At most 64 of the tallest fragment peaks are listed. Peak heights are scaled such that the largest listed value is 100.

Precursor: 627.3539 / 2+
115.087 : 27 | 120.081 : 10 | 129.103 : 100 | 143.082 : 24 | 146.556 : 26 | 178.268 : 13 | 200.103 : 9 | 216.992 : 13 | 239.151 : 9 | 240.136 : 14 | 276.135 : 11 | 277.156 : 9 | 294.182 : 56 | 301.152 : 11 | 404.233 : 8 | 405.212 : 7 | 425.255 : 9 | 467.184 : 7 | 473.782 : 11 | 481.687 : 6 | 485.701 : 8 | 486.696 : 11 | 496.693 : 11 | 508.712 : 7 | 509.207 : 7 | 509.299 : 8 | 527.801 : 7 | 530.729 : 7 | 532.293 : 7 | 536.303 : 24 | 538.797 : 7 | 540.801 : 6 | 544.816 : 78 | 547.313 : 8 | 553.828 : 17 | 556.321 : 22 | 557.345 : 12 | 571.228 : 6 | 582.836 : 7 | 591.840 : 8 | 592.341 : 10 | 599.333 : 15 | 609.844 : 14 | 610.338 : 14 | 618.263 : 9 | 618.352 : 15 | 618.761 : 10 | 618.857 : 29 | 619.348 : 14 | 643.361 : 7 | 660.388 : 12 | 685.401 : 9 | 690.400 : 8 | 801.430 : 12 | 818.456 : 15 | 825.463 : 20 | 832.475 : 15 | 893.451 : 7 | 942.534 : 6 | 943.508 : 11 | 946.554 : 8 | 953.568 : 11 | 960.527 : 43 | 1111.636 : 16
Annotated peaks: {"a2": 115.087, "Imm-F": 120.081, "b2": 143.082, "b3": 200.103, "internal QF": 276.135, "y2-NH3": 277.156, "y2": 294.182, "b4": 301.152, "y3-H2O": 404.233, "y3-NH3": 405.212, "y8^2": 527.801, "internal KQFQ": 532.293, "b10-NH3^2": 536.303, "b10^2": 544.816, "y9-H2O^2": 547.313, "y9^2": 556.321, "b6": 557.345, "y10-H2O^2": 582.836, "y10^2": 591.840, "y10^2+i": 592.341, "prec-H2O^2": 618.352, "b7": 685.401, "y6": 825.463, "b8": 832.475, "b9-H2O": 942.534, "b9-NH3": 943.508, "y7": 953.568, "b9": 960.527, "y9": 1111.636}
Top candidate: AAGTKKQFQKF
P(correct): 0.99
Mods: none; Chemical formula: C58H92N16O15; Calculated mass: 1252.6928 Da; Precursor mass error: +0.4 ppm; Share of listed intensity explained: 51%; Backbone bonds with an ion: 10 of 10; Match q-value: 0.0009; Protein match: Small ribosomal subunit protein uS17 (RPS11, P62280); Order not shown by the fragments: none

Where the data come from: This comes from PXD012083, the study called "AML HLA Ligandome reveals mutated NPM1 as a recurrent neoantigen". The sample under study is from Homo sapiens. Experimental condition: clinical group: acute myeloid leukemia; extract: HLA-bound peptides (immunoprecipitation). Take into account that no protease digestion was applied to these peptides. Fragmentation technique: HCD.